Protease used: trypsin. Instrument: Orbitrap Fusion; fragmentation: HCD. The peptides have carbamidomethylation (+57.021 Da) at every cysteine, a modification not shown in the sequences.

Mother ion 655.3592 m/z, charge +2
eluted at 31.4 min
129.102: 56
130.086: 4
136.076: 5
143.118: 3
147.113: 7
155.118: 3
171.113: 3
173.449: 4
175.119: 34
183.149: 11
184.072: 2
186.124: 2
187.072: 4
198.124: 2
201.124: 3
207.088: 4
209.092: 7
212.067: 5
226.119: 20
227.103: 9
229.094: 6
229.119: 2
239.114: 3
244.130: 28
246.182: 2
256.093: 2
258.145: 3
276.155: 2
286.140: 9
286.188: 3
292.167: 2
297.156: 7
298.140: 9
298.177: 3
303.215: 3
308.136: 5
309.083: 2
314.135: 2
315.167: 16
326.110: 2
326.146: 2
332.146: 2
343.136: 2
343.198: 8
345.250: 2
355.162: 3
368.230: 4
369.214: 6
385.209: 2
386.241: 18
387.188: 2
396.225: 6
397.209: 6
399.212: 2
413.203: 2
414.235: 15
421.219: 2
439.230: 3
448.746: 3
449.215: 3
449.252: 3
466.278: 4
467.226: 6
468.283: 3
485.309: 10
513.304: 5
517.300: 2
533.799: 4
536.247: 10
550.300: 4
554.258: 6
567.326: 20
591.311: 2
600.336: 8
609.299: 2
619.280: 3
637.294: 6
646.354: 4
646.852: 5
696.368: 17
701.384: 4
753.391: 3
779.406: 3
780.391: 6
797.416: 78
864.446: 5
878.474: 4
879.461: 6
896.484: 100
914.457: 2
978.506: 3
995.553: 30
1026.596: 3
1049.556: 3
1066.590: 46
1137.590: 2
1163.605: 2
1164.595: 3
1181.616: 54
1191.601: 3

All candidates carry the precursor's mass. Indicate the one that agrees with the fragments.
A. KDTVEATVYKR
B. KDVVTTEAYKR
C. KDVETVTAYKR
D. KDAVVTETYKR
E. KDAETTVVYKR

Chosen: D (KDAVVTETYKR). Count of matched b and y ions: 9 for A, 9 for B, 10 for C, 18 for D and 10 for E.

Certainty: near certain
Peak annotations:
immonium Y	136.08
internal AV-CO	143.12
internal AV	171.11
y1+	175.12
internal DA	187.07
internal VT	201.12
b2-H2O+	226.12
b2-NH3+	227.10
b2+	244.13
internal DAV	286.14
y2-NH3+	286.19
internal YK	292.17
b3-H2O+	297.16
b3-NH3+	298.14
y2+	303.22
internal TET-H2O	314.14
b3+	315.17
internal TET	332.15
internal DAVV	385.21
a4+	386.24
b4-H2O+	396.23
b4-NH3+	397.21
y6++	399.21
b4+	414.24
y7++	448.75
y3-NH3+	449.25
y3+	466.28
a5+	485.31
b5+	513.30
y9++	533.80
y4-NH3+	550.30
y4+	567.33
y10++	591.31
p-H2O++	646.35
p-NH3++	646.85
y5+	696.37
y6-H2O+	779.41
y6-NH3+	780.39
y6+	797.42
y7-H2O+	878.47
y7-NH3+	879.46
y7+	896.48
y8+	995.55
y9-NH3+	1049.56
y9+	1066.59
y10-H2O+	1163.61
y10-NH3+	1164.60
y10+	1181.62